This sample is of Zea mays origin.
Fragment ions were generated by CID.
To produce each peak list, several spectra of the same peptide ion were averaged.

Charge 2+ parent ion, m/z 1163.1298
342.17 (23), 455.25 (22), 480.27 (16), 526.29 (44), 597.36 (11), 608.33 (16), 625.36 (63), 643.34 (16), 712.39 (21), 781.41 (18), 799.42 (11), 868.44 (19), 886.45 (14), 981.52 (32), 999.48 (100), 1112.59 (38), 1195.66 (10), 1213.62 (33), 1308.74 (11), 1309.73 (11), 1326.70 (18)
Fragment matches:
* 342.17 = b3
* 455.25 = b4
* 480.27 = y4
* 526.29 = b5
* 597.36 = a6
* 608.33 = b6-NH3
* 625.36 = b6
* 643.34 = y5
* 712.39 = b7
* 781.41 = b8-H2O
* 799.42 = b8
* 868.44 = b9-H2O
* 886.45 = b9
* 981.52 = b10-H2O
* 999.48 = y8
* 1112.59 = b11
* 1195.66 = b12-H2O
* 1213.62 = y10
* 1308.74 = b13-H2O
* 1309.73 = b13-NH3
* 1326.70 = y11
Peptide matches: {"NNILAVSSSLITLPQMYYGIK": "very strong, 99%"}
Modifications: none | Elemental formula: C106H173N25O31S | Explained intensity: 100% | Order not shown by the fragments: N1-I3, T12-L13, P14-M16, Y18-K21